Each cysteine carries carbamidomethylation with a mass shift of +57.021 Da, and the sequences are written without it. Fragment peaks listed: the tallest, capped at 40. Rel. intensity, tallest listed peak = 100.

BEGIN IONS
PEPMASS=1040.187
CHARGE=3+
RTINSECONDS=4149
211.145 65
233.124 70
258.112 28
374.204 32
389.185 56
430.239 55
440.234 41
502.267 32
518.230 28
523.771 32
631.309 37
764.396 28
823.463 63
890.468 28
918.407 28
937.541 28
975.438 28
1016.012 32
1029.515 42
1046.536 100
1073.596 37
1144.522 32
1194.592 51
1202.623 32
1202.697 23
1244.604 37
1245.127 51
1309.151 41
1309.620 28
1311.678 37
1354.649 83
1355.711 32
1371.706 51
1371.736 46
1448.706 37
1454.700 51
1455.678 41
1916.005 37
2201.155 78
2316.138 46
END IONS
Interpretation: LPYQETADGLDAAFVGVPIDTGTSNRPGTR (90%)
Modified residues: none
Monoisotopic mass: 3117.5367 Da
Matched intensity: 56%
Order taken from the database: L1-P2, T6-A7, A12-V15, G16-V17, P18-D20, T21-R26, P27-R30
Fragment assignments: 211.145: b2, 374.204: b3, 430.239: y4, 502.267: b4, 523.771: y10++, 631.309: b5, 764.396: y15++, 918.407: b8, 975.438: b9, 1016.012: y20++, 1029.515: y10-NH3, 1046.536: y10, 1144.522: y11-NH3, 1244.604: y25++, 1309.151: y26++, 1354.649: y13-NH3, 1371.706: y13, 1454.700: y28++, 1916.005: y19, 2201.155: y22, 2316.138: y23

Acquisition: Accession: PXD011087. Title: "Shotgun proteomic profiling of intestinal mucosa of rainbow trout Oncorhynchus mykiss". The origin of the sample is Oncorhynchus mykiss. Experimental condition: material: posterior intestinal mucosa; treatment: Yersinia ruckeri biotype 1 (CSF007-82) bath exposure; time: 3 days post exposure; extract: FASP tryptic digest. Protease for the digest: trypsin. Data acquired on TripleTOF 5600.